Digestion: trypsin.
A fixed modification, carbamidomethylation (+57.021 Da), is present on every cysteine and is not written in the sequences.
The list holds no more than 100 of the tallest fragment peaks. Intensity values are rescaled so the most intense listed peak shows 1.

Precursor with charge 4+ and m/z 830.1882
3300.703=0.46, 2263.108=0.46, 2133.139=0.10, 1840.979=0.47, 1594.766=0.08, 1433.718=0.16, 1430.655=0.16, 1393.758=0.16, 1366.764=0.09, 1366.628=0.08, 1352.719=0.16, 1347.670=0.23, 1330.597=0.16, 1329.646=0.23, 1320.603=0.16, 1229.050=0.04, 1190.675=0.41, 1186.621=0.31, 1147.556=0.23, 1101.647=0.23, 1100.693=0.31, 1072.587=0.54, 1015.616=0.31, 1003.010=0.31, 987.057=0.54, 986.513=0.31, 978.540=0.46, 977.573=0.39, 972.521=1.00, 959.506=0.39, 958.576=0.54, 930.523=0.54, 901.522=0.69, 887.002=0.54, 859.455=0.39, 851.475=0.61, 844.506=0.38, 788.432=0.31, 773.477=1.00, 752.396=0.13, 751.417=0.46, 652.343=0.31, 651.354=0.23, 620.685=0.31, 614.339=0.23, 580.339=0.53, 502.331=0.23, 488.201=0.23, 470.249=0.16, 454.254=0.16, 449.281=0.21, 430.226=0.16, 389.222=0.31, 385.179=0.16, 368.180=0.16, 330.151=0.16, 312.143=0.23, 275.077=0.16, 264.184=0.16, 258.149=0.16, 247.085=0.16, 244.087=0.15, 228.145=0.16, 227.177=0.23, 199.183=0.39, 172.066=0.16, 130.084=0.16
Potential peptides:
1. IVVHMAHALKPGEFGLASICNGGGGASALLIEK, probability 0.90
Modifications: only the fixed ones | Molecular formula: C147H241N41O42S2 | Mass error: -5.6 ppm | Share of listed intensity explained: 52% | Backbone bonds with an ion: 16 of 32 | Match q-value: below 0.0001 | Observed mass: 3316.724 Da | Stretches of unproven order: I1-H4, K10-I19, S27-L29, I31-K33
Peak labels: y1-17 (130.08); internal NG (172.07); internal LL-28 (199.18); internal LL (227.18); internal CN-28 (247.09); y2-18 (258.15); internal CN (275.08); y3 (389.22); b8^2 (430.23); b4 (449.28); y4 (502.33); b5 (580.34); b6 (651.35); y7 (773.48); b7 (788.43); y8 (844.51); b8 (859.46); y9 (901.52); y10 (958.58); y20-17^2 (959.51); b9 (972.52); b19-18^2 (977.57); b19^2 (986.51); y11 (1015.62); y12 (1072.59); y13 (1186.62); b25-17^2 (1229.05); y14-17 (1329.65); b13-17 (1366.76); b18-18 (1840.98)